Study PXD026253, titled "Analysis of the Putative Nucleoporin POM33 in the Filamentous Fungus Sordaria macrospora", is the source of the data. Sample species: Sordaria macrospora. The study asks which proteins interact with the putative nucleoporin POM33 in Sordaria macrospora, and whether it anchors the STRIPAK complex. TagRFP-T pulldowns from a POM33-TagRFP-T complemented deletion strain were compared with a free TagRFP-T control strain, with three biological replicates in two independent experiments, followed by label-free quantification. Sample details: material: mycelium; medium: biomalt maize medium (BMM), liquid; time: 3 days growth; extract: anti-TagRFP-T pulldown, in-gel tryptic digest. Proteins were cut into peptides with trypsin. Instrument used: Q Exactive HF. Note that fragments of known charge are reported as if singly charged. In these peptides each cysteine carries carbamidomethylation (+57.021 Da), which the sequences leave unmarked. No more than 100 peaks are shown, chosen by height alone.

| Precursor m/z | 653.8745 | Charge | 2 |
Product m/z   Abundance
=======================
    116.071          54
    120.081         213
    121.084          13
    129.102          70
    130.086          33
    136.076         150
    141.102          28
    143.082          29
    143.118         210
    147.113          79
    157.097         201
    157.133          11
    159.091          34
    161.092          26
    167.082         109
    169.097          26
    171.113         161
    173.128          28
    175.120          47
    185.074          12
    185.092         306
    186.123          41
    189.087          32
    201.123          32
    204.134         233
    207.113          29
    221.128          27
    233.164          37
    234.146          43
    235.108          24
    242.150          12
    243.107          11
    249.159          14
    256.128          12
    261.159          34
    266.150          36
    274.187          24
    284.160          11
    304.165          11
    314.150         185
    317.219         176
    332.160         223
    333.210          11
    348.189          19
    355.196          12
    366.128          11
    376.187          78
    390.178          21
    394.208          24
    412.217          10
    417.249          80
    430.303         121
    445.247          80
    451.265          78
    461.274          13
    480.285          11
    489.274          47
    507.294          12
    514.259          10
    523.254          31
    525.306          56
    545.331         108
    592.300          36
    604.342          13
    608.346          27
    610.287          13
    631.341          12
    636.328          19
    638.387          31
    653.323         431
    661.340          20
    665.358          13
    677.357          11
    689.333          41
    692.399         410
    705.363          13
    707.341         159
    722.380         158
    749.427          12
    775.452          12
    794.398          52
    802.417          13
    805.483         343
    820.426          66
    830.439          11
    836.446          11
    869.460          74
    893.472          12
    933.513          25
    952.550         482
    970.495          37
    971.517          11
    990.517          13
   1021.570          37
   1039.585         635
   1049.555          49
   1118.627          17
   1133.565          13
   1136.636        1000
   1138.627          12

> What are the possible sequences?
VAPSFLFDILGK
Chance of being right: 0.99

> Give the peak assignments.
* 120.081 = immonium F
* 121.084 = immonium F 13C
* 129.102 = y1-H2O
* 130.086 = y1-NH3
* 141.102 = int(AP-CO)
* 143.118 = a2
* 147.113 = y1
* 157.097 = int(PS-CO)
* 167.082 = int(PS-H2O)
* 169.097 = int(AP)
* 171.113 = b2
* 185.092 = int(PS)
* 186.123 = y2-H2O
* 204.134 = y2
* 207.113 = int(SF-CO)
* 233.164 = int(FL-CO)
* 235.108 = int(SF)
* 256.128 = int(APS)
* 261.159 = int(FL)
* 314.150 = int(PSF-H2O)
* 317.219 = y3
* 332.160 = int(PSF)
* 348.189 = int(SFL)
* 355.196 = b4
* 376.187 = int(LFD)
* 430.303 = y4
* 445.247 = int(PSFL)
* 489.274 = int(LFDI)
* 523.254 = int(FLFD)
* 545.331 = y5
* 604.342 = y11^2
* 692.399 = y6
* 707.341 = int(PSFLFD)
* 805.483 = y7
* 952.550 = y8
* 1021.570 = y9-H2O
* 1039.585 = y9
* 1118.627 = y10-H2O
* 1136.636 = y10

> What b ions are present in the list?
b2 and b4.

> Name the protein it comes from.
ER membrane protein complex subunit 1 (SMACR_01299, A0A8S8ZUR7), residues 924 to 935.

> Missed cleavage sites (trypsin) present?
None were missed.

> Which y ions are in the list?
y1, y2, y3, y4, y5, y6, y7, y8, y9, y10 and y11.